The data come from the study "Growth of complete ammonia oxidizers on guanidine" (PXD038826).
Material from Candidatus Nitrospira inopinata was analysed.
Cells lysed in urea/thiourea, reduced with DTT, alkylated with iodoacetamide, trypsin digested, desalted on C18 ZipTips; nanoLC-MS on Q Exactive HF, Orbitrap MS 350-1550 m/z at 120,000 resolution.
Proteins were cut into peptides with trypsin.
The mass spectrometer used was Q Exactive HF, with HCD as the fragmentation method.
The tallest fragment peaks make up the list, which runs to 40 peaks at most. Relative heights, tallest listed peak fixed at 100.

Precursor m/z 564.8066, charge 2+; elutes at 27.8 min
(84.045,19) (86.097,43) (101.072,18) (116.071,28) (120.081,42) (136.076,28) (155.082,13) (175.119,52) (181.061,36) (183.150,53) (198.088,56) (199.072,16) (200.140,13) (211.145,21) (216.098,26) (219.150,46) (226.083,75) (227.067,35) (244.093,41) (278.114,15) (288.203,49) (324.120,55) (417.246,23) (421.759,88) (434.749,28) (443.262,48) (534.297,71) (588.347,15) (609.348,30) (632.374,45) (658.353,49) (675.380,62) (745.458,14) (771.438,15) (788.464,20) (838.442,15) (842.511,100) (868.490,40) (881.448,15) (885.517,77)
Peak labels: 175.119 y1 +R, 288.203 y2 +L, 417.246 y3 +E, 588.347 y4 +K(+43.01), 675.380 y5 +S, 788.464 y6 +L, 885.517 y7 +P, 443.262 y7 2+, 244.093 b2 +QD, 658.353 y5-NH3, 771.438 y6-NH3, 868.490 y7-NH3, 434.749 y7-NH3 2+, 226.083 b2-H2O, 227.067 b2-NH3, 324.120 b3-NH3, 101.072 a1, 216.098 a2, 183.150 int PL-CO, 211.145 int PL, 84.045 imm(E-H2O), 86.097 imm(L/I)
Proposed peptide: QDPLSK(+43.01)ELR
ID confidence: strong
Alternative assignments: none
Calculated mass: 1127.5935 Da | Share of listed intensity explained: 56% | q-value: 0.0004 | Organism: Candidatus Nitrospira | Neutral mass: 1127.599 Da